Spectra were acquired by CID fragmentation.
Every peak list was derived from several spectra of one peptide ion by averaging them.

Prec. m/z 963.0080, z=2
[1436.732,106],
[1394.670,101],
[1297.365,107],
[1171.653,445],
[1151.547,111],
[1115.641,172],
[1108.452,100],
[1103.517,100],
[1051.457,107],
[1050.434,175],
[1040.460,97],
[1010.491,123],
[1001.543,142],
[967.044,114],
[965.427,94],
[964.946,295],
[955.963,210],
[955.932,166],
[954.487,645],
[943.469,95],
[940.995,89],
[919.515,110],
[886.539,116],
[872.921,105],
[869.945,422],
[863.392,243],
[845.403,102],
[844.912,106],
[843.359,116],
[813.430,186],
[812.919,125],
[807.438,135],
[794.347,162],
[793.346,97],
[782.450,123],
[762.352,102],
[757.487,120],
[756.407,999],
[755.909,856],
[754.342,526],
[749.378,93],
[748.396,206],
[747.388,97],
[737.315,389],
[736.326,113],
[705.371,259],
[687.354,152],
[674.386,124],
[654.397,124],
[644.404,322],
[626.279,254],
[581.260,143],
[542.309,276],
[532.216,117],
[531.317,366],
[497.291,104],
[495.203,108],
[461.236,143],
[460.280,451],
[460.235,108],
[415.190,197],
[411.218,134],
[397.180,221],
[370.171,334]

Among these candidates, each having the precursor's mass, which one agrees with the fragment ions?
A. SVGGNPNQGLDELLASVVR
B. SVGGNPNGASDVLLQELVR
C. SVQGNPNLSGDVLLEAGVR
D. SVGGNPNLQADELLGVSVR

A, peptide SVGGNPNQGLDELLASVVR.

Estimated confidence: confident
Peak assignments: 397.180 is b5-H2O, 415.190 is b5, 460.280 is y4, 495.203 is b6-NH3, 531.317 is y5, 626.279 is b7, 644.404 is y6, 736.326 is b8-H2O, 737.315 is b8-NH3, 747.388 is y14-NH3²⁺, 754.342 is b8, 755.909 is y14²⁺, 756.407 is y14²⁺ 13C, 757.487 is y7, 793.346 is b9-H2O, 794.347 is b9-NH3, 812.919 is y15²⁺, 813.430 is y15²⁺ 13C, 869.945 is y17²⁺, 886.539 is y8, 954.487 is p-NH3²⁺, 1001.543 is y9, 1171.653 is y11, 1394.670 is b14